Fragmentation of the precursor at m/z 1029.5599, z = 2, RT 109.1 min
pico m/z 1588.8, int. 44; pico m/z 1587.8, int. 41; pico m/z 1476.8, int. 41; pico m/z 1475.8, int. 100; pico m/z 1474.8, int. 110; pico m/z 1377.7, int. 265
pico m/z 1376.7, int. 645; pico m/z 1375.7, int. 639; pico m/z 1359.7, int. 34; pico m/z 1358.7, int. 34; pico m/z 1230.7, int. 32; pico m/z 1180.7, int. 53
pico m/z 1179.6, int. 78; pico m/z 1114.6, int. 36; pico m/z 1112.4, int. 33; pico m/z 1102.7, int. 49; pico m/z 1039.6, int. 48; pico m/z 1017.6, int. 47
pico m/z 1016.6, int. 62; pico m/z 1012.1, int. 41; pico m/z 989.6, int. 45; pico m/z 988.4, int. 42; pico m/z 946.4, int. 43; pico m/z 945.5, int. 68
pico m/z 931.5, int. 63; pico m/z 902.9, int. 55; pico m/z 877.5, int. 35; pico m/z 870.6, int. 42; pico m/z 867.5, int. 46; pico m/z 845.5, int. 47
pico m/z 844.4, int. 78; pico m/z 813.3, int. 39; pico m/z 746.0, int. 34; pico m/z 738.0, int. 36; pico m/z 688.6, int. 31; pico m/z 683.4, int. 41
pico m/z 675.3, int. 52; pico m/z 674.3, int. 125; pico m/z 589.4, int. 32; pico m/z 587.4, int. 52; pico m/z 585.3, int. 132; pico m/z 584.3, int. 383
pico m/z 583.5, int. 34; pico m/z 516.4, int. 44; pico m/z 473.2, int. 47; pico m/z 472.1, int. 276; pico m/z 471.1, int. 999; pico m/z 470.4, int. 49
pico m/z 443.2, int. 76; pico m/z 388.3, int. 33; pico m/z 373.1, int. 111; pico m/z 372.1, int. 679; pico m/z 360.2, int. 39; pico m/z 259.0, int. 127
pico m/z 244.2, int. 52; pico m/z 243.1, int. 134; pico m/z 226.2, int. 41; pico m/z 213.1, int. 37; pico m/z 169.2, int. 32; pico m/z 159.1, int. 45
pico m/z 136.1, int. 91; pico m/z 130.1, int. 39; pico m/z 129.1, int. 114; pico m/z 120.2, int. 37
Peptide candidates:
  [Acetyl]-AEEVIVPVYATGISAQLQK	0.99
Modified residues: acetylation on the N-terminus
Calculated monoisotopic mass: 2057.1045 Da
Mass error: +0.4 ppm
Intensity explained: 78%
Stretches of unproven order: A1-E2, P7-V8, G12-I13, L17-K19
Fragment matches:
- 129.1: y1-H2O
- 136.1: Y immonium
- 243.1: b2
- 372.1: b3
- 373.1: b3 13C
- 388.3: y3
- 443.2: a4
- 471.1: b4
- 472.1: b4 13C
- 516.4: y4
- 584.3: b5
- 585.3: b5 13C
- 587.4: y5
- 674.3: y6
- 675.3: y6 13C
- 683.4: b6
- 688.6: y13++
- 738.0: y14++
- 844.4: y8
- 845.5: y8 13C
- 945.5: y9
- 946.4: y9 13C
- 1016.6: y10
- 1017.6: y10 13C
- 1179.6: y11
- 1180.7: y11 13C
- 1358.7: y13-NH3
- 1359.7: y13-NH3 13C
- 1375.7: y13
- 1376.7: y13 13C
- 1474.8: y14
- 1475.8: y14 13C
- 1587.8: y15
- 1588.8: y15 13C

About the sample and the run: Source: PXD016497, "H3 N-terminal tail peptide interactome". Sample from Xenopus laevis. Sample conditions: material: egg extract; extract: biotinylated H3.3 N-terminal tail peptide pull-down, streptavidin beads. The peptides result from digestion with trypsin. Acquired on Orbitrap Fusion with HCD. The fragment scans are low resolution (about ±0.5 m/z).